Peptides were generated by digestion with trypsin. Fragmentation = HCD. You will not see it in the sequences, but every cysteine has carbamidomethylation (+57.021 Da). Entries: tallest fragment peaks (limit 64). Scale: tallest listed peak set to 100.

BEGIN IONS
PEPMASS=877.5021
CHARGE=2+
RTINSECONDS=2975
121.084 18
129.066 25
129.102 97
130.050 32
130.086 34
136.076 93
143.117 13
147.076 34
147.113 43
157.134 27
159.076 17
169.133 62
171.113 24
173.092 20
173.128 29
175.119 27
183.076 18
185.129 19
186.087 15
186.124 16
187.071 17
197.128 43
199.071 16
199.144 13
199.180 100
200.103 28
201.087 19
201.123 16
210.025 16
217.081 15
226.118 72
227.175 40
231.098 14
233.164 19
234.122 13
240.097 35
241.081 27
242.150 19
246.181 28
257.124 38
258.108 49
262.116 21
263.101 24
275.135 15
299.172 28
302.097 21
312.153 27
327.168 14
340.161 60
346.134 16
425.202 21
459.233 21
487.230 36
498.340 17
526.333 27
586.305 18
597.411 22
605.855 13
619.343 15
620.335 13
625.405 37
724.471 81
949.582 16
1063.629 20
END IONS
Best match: KGQLVVVPQNFVVAQQ [secure, 99%]
Formula: C80H132N22O22
Monoisotopic mass: 1752.9887 Da
Mass error: +0.6 ppm
Explained intensity: 23%
Cleavages seen: 9 of 15
Neutral mass: 1752.990 Da
Specificity: one end was not made by the enzyme
Stretches of unproven order: K1-G2, Q3-V5, P8-Q9, V12-A14
Fragment assignments:
* 129.066 = y1-H2O+
* 130.050 = y1-NH3+
* 147.076 = y1+
* 186.124 = b2+
* 257.124 = y2-H2O+
* 258.108 = y2-NH3+
* 275.135 = y2+
* 498.340 = a5+
* 526.333 = b5+
* 597.411 = a6+
* 605.855 = b11++
* 625.405 = b6+
* 724.471 = b7+
* 949.582 = b9+
* 1063.629 = b10+